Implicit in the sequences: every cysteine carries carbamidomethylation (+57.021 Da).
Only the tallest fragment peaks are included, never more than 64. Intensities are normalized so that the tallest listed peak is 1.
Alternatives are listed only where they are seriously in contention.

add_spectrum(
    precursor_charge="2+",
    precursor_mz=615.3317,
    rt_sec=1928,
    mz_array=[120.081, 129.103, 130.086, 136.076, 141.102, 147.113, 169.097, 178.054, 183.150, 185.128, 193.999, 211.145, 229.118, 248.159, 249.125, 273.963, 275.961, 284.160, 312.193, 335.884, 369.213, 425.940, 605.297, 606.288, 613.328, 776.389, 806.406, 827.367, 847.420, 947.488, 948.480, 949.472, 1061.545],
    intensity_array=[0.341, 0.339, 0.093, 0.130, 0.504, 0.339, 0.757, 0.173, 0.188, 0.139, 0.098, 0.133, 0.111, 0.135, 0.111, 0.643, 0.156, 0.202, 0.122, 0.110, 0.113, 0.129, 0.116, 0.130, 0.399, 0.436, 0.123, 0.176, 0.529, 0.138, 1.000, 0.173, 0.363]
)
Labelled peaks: 136.076 (imm Y) | 141.102 (a2) | 169.097 (b2) | 183.150 (PI-CO internal) | 185.128 (y1) | 211.145 (PI internal) | 312.193 (PIT internal) | 613.328 (y5) | 776.389 (y6) | 847.420 (y7) | 948.480 (y8) | 1061.545 (y9)
Top hit: APITAYAQQTR[+10.0083]
Posterior probability: 99%
Modifications: a heavy SILAC label on R11 | Chemical formula: C47[13C]6H86N12[15N]4O17 | Share of listed intensity explained: 54% | Cleavages seen: 6 of 10 | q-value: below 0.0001

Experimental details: The sample: organism: Homo sapiens; hepatitis C virus; strain: Huh7.5; material: cell lysate streptavidin pull-down; extract: biotinylated proteins, streptavidin enrichment, in-gel trypsin digest. The proteins were cleaved with trypsin. Precursors were fragmented using HCD; instrument: Q Exactive.